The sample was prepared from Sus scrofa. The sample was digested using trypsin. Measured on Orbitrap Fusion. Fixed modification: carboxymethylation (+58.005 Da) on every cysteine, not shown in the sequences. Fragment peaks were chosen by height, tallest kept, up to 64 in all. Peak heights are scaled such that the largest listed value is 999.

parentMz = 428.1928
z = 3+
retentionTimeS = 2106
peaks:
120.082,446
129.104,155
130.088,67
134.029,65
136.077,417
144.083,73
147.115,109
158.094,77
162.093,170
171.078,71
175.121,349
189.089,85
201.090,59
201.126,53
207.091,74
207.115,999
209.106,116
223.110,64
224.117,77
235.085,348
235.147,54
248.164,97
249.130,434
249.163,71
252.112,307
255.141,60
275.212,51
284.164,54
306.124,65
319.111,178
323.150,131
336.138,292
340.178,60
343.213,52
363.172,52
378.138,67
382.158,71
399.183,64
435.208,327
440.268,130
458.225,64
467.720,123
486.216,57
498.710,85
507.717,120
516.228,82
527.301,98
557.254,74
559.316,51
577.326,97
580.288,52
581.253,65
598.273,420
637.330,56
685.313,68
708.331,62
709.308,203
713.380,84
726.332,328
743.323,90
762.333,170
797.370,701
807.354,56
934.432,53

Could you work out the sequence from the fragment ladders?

The 3+ precursor at m/z 428.1928 corresponds to a neutral mass of 1281.557 Da.

y series | from C-terminus | start H2O + H+ (19.018):
y1 175.121: +156.103 = R
y2 336.138: +161.017 = C(+58.01)
y3 435.208: +99.070 = V
y4 598.273: +163.065 = Y
y5 726.332: +128.059 = Q
y6 797.370: +71.038 = A
y7 934.432: +137.062 = H
Subtract the last y ion from the whole peptide (MH+): 348.13 = residues not identified by this step

b fragments, read from the N-terminus, starting with one proton (1.007):
b? 486.216: +485.209 = residues not identified by this step
b? 557.254: +71.038 = A
b? 685.313: +128.059 = Q

Sequence with mass gaps: [348.13]HAQYVCR.

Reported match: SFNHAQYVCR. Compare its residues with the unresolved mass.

348.13 Da is SFN, whose residues add up to 348.143.
The peptide's calculated mass is 1281.556 Da.

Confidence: 99%
Annotation:
120.082: Imm-F
136.077: Imm-Y
158.094: y1-NH3
175.121: y1
207.115: a2
209.106: int(HA)
224.117: int(NH-CO)
252.112: int(NH)
319.111: y2-NH3
323.150: int(NHA)
336.138: y2
363.172: int(AQY)
399.183: int(FNH)
435.208: y3
467.720: y7++
486.216: b4
516.228: y8-NH3++
557.254: b5
598.273: y4
685.313: b6
709.308: y5-NH3
726.332: y5
797.370: y6
934.432: y7